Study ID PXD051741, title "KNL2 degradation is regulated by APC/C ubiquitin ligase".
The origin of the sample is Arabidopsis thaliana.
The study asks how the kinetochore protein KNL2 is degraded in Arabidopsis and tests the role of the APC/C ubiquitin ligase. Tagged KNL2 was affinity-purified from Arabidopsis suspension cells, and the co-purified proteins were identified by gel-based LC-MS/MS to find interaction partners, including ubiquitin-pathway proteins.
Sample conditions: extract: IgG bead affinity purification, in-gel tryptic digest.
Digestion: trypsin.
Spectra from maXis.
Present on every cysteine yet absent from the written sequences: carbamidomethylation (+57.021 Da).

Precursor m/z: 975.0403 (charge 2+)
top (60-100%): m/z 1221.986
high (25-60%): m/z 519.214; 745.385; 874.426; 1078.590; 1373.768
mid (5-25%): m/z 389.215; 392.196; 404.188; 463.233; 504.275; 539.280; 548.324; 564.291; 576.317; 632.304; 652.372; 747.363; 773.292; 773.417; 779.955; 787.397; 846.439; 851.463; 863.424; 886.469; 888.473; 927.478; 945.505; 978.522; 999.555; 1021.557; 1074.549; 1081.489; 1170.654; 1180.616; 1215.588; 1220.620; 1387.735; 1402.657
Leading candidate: APFFLPSIPSLSGDILFK
Chance of being right: 60%
Annotation: 1373.768 (y13) | 463.233 (b4) | 576.317 (b5) | 1170.654 (b11) | 548.324 (a5)